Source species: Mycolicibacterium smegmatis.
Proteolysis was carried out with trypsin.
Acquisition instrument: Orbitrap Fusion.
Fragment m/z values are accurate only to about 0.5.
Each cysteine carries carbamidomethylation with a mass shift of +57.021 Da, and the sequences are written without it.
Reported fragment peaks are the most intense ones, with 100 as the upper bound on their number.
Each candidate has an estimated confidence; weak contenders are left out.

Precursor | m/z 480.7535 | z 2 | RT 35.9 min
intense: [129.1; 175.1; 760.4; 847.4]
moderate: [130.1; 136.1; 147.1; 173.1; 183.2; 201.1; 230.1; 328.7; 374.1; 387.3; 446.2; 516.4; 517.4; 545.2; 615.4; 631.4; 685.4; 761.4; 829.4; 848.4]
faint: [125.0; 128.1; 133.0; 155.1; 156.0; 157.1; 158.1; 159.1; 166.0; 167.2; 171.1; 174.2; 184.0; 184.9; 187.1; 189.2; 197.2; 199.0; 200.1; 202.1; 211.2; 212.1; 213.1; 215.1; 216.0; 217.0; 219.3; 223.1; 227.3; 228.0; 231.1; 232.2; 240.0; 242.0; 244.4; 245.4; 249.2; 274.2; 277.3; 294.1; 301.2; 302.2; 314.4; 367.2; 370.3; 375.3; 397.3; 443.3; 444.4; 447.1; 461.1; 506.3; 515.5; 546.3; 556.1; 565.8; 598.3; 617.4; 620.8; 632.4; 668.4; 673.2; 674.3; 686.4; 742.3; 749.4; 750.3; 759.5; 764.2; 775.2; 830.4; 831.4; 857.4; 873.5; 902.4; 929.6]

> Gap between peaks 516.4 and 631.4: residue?
Between the peaks lies a gap of 115.0, matching aspartate (D), for which the residue mass is 115.0.

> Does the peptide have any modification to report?
None.

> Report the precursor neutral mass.
It comes to 959.492 Da, via (m/z − 1.00728) × 2.

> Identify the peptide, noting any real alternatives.
LSEDELVR
Conf.: 99%

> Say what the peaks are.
[(847.4, "y7+"), (760.4, "y6+"), (175.1, "y1+"), (173.1, "a2+"), (631.4, "y5+"), (516.4, "y4+"), (848.4, "y7+ 13C"), (201.1, "b2+"), (183.2, "b2-H2O+"), (761.4, "y6+ 13C"), (387.3, "y3+"), (829.4, "y7-H2O+"), (274.2, "y2+"), (556.1, "b5-H2O+"), (830.4, "y7-H2O+ 13C"), (157.1, "y1-H2O+"), (632.4, "y5+ 13C"), (370.3, "y3-NH3+")]

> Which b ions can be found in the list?
b2.